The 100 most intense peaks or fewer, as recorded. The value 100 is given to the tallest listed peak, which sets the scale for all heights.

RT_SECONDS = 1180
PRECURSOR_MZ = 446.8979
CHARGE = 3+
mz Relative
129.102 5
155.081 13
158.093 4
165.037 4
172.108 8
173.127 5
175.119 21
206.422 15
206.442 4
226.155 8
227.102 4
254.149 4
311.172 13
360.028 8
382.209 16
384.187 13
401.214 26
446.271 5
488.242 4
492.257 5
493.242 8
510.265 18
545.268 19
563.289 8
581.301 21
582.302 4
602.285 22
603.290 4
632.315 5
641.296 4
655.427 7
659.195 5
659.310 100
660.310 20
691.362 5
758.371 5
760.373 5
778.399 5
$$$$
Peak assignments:
  175.119 y1
  401.214 y3
  488.242 y4
  545.268 y5
  602.285 y6
  659.310 y7
  758.371 y8
  510.265 b6
  581.301 b7
  158.093 y1-NH3
  384.187 y3-NH3
  641.296 y7-H2O
  492.257 b6-H2O
  493.242 b6-NH3
  563.289 b7-H2O
  172.108 a2
  155.081 int. PG
  227.102 int. PE
  254.149 int. PGV
  311.172 int. PGVG
  382.209 int. PGVGA
  582.302 b7 isotope
  603.290 y6 isotope
  660.310 y7 isotope
Sequence: QAPGVGAVGGGSPER, 99%
Modified residues: none | Calculated monoisotopic mass: 1337.6688 Da | Precursor mass error: +2.3 ppm | Cleavages seen: 8 of 14 | Protein match: OTU domain-containing protein 5 (OTUD5, Q96G74) | Residues the ladder does not order: Q1-G6, P13-E14

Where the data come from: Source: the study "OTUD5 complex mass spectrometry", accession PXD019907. The material is from Homo sapiens. Proteins were proteolysed with trypsin. Instrument and fragmentation method: Q Exactive HF, HCD.